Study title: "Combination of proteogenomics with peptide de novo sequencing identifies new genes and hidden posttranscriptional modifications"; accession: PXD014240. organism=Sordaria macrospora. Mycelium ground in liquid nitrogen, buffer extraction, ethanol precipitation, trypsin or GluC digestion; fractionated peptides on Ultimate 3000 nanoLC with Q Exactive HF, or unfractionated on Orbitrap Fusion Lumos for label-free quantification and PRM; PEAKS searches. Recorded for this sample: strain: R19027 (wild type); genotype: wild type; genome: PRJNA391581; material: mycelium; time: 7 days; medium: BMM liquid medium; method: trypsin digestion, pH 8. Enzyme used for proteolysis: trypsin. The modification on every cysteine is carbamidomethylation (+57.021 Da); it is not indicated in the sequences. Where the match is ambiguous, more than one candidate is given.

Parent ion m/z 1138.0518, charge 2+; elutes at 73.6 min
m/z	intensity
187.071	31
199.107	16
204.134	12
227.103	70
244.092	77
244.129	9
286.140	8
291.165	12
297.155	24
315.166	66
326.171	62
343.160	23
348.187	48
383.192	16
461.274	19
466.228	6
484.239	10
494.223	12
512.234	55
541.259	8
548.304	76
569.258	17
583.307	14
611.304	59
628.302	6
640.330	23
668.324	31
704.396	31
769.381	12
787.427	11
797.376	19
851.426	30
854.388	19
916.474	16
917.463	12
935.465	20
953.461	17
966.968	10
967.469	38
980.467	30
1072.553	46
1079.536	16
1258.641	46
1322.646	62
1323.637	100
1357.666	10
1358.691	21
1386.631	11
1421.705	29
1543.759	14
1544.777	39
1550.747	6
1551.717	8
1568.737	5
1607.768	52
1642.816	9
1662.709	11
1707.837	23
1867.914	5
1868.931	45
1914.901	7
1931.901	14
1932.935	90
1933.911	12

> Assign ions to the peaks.
* 204.134 = y2 +GK
* 291.165 = y3 +S
* 348.187 = y4 +G
* 461.274 = y5 +L
* 548.304 = y6 +S
* 704.396 = y8 +GV
* 851.426 = y9 +M(ox)
* 980.467 = y10 +E
* 1079.536 = y11 +V
* 1322.646 = y13 +WG
* 1421.705 = y14 +V
* 1550.747 = y15 +E
* 1607.768 = y16 +G
* 1932.935 = y19 +PEV
* 966.968 = y19^2
* 187.071 = b2 +GE
* 244.092 = b3 +G
* 343.160 = b4 +V
* 569.258 = b6 +PE
* 668.324 = b7 +V
* 854.388 = b9 +GE
* 953.461 = b10 +V
* 787.427 = y9-64
* 916.474 = y10-64
* 1258.641 = y13-64
* 1868.931 = y19-64
* 315.166 = a4
* 541.259 = a6
* 640.330 = a7
* 199.107 = int(PE-28)
* 227.103 = int(PE)
* 244.129 = int(GVS)
* 286.140 = int(EGV)
* 326.171 = int(VPE)
* 383.192 = int(EGVP)
* 512.234 = int(PEVGE)
* 611.304 = int(PEVGEV)

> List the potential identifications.
GEGVPEVGEVWGVEM(ox)GVSLGSGK (prob. 99%)

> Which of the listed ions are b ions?
b2, b3, b4, b6, b7, b9 and b10.

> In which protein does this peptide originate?
Curved DNA-binding protein (SMACR_01860, A0A8S8ZYR5), residues 236 to 258.

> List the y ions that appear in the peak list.
y2, y3, y4, y5, y6, y8, y9, y10, y11, y13, y14, y15, y16 and y19.